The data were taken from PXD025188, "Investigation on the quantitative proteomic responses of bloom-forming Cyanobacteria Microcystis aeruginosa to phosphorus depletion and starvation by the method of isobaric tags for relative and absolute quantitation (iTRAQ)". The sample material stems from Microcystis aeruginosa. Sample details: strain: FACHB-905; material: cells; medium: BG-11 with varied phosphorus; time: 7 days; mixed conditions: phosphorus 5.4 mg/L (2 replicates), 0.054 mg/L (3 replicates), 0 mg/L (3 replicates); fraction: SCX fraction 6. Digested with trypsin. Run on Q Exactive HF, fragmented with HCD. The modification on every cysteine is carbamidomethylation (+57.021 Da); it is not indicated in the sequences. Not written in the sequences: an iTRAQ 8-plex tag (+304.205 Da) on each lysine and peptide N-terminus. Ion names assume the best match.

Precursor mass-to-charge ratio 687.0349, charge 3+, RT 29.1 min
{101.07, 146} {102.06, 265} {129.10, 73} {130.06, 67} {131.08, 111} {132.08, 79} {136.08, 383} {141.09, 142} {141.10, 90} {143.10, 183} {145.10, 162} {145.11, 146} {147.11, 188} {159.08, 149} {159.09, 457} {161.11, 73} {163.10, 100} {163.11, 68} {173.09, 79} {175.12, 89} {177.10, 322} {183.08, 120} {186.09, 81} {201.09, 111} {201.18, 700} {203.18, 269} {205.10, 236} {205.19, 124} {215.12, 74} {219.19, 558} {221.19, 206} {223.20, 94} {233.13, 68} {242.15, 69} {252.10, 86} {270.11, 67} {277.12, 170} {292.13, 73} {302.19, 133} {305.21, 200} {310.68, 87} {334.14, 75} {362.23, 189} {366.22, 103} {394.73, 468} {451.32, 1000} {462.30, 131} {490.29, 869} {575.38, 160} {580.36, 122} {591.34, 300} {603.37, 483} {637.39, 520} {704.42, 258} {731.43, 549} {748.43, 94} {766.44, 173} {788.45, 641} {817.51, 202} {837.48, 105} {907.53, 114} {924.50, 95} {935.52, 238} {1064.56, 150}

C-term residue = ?
Residue: lysine (K).

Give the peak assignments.
- 101.07: immonium Q
- 102.06: immonium E
- 131.08: internal AS-CO
- 159.08: internal AS
- 159.09: immonium W
- 173.09: internal EA-CO
- 177.10: internal GF-CO
- 183.08: internal EA-H2O
- 186.09: internal QG
- 201.09: internal EA
- 205.10: internal GF
- 242.15: internal QI
- 277.12: internal FE
- 305.21: whole tag
- 310.68: y2-NH3(2+)
- 334.14: internal GFE
- 362.23: b1
- 451.32: y1
- 462.30: a2
- 490.29: b2
- 575.38: a3
- 603.37: b3
- 637.39: y2
- 731.43: b4
- 748.43: y3-H2O
- 766.44: y3
- 788.45: b5
- 837.48: y4
- 907.53: a6
- 924.50: y5
- 935.52: b6
- 1064.56: b7

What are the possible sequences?
GQIQGFEASAEWK
Reliability: 0.99

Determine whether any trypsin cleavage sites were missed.
No site was missed.

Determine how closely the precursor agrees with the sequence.
The error is -8.1 ppm relative to the theoretical m/z of 687.0405.

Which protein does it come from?
Elongation factor EF-G (fus, B0JHL1), residues 607 to 619.